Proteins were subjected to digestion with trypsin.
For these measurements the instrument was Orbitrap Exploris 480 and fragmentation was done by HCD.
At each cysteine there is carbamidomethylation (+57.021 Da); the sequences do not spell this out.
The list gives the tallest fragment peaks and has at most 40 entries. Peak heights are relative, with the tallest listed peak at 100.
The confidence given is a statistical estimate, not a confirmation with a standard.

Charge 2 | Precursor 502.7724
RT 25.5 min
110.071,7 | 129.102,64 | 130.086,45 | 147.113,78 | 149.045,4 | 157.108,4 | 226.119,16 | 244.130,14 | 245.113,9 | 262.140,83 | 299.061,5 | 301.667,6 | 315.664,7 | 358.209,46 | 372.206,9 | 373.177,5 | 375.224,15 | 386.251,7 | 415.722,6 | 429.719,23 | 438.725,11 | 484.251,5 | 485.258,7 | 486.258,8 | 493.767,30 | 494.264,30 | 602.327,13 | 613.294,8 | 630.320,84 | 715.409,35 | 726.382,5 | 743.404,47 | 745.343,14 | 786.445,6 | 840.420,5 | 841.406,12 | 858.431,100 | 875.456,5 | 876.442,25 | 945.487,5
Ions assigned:
147.113,y1
262.140,y2
375.224,y3
386.251,b3
630.320,b5
315.664,b5^2+
743.404,b6
372.206,b6^2+
858.431,b7
429.719,b7^2+
129.102,y1-18
130.086,y1-17
244.130,y2-18
245.113,y2-17
486.258,y4-18
484.251,b4-17
613.294,b5-17
726.382,b6-17
840.420,b7-18
841.406,b7-17
602.327,a5
715.409,a6
493.767,parent-18^2+
494.264,parent-18^2+ isotope
Rank 1: RTKDEIDK
Match confidence: 98%
Modified residues: none; Bonds covered: 4 of 7